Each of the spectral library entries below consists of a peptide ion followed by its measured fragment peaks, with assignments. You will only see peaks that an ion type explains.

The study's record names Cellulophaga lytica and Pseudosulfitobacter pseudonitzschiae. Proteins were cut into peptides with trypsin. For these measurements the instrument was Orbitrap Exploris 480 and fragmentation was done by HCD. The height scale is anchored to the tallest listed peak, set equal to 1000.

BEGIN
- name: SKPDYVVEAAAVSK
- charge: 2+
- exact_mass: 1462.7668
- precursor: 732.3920
# Mass	Relative intensity	Ion
129.102	1000	y1-18
136.076	35	immonium Y
147.113	63	y1
171.113	44	internal AV
185.092	39	internal PD-28
198.124	115	b2-18
199.108	29	b2-17
213.087	225	internal PD
216.134	469	b2
234.145	197	y2
263.140	19	internal YV
333.215	45	y3
376.150	280	internal PDY
404.250	64	y4
428.213	36	b4
475.218	207	internal PDYV
475.291	58	y5
495.249	23	b9(2+)
546.326	120	y6
574.285	94	internal PDYVV
591.279	23	b5
615.821	32	b12(2+)
624.828	648	y12(2+)
657.355	18	y7-18
675.369	264	y7
688.874	58	y13(2+)
690.342	37	b6
703.330	61	internal PDYVVE
723.391	43	precursor-18(2+)
723.882	60	precursor-17(2+)
774.440	433	y8
873.506	238	y9
918.451	25	b8
989.492	21	b9
1036.568	239	y10
1060.533	39	b10
1131.568	75	b11
1151.595	167	y11
1230.642	58	b12
1248.648	966	y12
END
Est. probability: 99%